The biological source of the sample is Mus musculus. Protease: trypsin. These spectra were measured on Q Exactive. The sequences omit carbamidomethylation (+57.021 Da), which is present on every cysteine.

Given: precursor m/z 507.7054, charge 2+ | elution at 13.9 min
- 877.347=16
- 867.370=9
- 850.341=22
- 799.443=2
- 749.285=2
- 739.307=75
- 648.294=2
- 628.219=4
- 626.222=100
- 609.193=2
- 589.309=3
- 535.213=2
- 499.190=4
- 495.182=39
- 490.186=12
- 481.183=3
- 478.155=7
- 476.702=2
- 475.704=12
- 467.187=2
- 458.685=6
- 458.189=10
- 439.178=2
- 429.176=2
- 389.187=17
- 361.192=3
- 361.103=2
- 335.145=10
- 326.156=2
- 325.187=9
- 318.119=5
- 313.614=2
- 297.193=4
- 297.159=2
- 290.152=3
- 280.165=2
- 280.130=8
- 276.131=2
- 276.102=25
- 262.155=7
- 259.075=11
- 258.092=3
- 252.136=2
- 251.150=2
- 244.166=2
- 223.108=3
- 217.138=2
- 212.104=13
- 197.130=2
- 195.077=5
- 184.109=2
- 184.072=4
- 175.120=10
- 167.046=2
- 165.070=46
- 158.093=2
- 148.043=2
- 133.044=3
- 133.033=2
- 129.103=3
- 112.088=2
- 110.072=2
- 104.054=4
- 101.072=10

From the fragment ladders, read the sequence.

Given a precursor m/z of 507.7054 and a charge of 2+, the neutral mass equals 1013.396 Da.

Stepping through the y ions from the C-terminus, beginning from water plus a proton (19.018):
y1 175.120: +156.102 = R
y3 495.182: +320.062 = maybe C(+57.02) + C(+57.02)
y4 626.222: +131.040 = M
y5 739.307: +113.085 = L/I
y6 867.370: +128.063 = Q
End of the y ladder to MH+: 147.03 = M(+15.99)

b ions read from the N-terminal end; the starting point is a proton (1.007):
b2 276.102: +275.095 = possibly M(+15.99) + Q
b3 389.187: +113.085 = L/I

From these steps alone: M[Oxidation]QLM<320.062>R. Mass does not tell L from I, so L stands for either.

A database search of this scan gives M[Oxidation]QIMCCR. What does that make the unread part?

Gap 320.062 -> C[Carbamidomethyl]C[Carbamidomethyl] (320.061)
Whole peptide: calculated 1013.391 Da, measured 1013.396.

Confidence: secure, 99%
Ions assigned: y_4 (626.222) | y_5 (739.307) | y_3 (495.182) | b_2 (276.102) | y_6-17 (850.341) | b_3 (389.187) | b_2-64 (212.104) | prec-64^2+ (475.704) | b_2-17 (259.075) | y_1 (175.120) | imm Q (101.072) | y_6 (867.370) | b_3-64 (325.187) | y_3-17 (478.155) | imm M (104.054) | prec-17^2+ (499.190) | b_2-18 (258.092) | imm C(cam) (133.044) | a_3 (361.192) | y_4-17 (609.193) | y_4^2+ (313.614) | y_1-17 (158.093) | imm R-17 (112.088)